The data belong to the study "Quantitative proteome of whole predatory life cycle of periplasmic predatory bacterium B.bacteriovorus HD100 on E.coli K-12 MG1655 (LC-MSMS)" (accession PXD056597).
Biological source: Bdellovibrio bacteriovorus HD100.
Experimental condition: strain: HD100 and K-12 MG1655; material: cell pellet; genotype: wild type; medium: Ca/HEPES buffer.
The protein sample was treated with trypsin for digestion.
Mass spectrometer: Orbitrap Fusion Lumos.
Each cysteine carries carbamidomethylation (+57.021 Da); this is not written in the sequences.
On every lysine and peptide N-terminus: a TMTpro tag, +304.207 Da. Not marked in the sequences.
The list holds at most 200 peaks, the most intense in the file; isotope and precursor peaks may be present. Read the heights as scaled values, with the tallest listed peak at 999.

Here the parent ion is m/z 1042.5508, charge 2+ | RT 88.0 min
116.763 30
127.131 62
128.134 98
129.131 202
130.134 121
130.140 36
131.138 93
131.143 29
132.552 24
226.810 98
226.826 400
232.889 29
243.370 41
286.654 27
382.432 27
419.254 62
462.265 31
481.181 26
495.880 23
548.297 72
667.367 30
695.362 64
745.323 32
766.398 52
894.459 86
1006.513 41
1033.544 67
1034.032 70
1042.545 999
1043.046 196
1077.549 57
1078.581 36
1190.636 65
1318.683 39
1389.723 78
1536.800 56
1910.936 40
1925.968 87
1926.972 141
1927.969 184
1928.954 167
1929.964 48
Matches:
1. NEFAQLASTINESLSR [99%]
Mods: only the fixed ones
Formula: C83[13C]7H147N23[15N]2O31
Share of listed intensity explained: 66%
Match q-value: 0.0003
Protein: Transcriptional regulatory protein (Bd0446, Q6MQL9)
Position in protein: 190-205
Observed mass: 2083.087 Da
Residues whose order the peaks leave open: S8-E12, S13-R16
Fragment ions: 462.265 y4, 1006.513 y9, 1077.549 y10, 1190.636 y11, 1318.683 y12, 1389.723 y13, 1536.800 y14, 419.254 b1, 548.297 b2, 695.362 b3, 766.398 b4, 894.459 b5, 1078.581 b7, 667.367 a3, 1033.544 parent-H2O^2+, 1034.032 parent-NH3^2+, 1042.545 parent^2+, 127.131 reporter ion, 128.134 reporter ion, 129.131 reporter ion, 130.134 reporter ion, 130.140 reporter ion, 131.138 reporter ion, 131.143 reporter ion, 1043.046 parent^2+ iso1